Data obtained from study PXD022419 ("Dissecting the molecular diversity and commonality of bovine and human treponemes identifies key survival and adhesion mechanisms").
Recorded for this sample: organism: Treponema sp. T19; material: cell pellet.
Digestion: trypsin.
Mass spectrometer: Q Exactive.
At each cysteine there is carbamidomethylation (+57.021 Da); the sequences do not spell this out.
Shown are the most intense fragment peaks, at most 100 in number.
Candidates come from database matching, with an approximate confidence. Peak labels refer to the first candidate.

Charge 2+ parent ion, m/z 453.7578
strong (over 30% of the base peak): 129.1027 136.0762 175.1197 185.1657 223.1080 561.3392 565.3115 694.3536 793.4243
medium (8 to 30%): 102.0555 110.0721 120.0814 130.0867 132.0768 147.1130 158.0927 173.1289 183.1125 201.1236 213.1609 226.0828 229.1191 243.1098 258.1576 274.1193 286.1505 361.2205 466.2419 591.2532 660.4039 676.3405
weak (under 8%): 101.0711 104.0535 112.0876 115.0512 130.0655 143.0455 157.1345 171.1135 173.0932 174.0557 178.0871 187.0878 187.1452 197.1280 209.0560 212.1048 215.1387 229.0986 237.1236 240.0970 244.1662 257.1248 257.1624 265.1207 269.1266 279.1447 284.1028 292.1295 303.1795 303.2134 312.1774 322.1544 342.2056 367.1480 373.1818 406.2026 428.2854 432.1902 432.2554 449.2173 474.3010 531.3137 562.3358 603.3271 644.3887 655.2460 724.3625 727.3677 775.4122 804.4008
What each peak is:
y1 +R	175.1197
y2 +Q	303.1795
y3 +Y	466.2419
y4 +V	565.3115
y5 +E	694.3536
y6 +V	793.4243
b2 +IV	213.1609
b3 +E	342.2056
y1-NH3	158.0927
y2-NH3	286.1505
y3-NH3	449.2173
y5-H2O	676.3405
y6-H2O	775.4122
a2	185.1657
VE-CO internal	201.1236
VE internal	229.1191
YQ internal	292.1295
imm Q	101.0711
imm E	102.0555
imm R-NH3	112.0876
imm Y	136.0762
Leading candidate: IVEVYQR - almost certain
Theoretical neutral mass: 905.4971 Da | Error: +4.4 ppm | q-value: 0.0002 | Precursor neutral mass: 905.501 Da | Residues the ladder does not order: none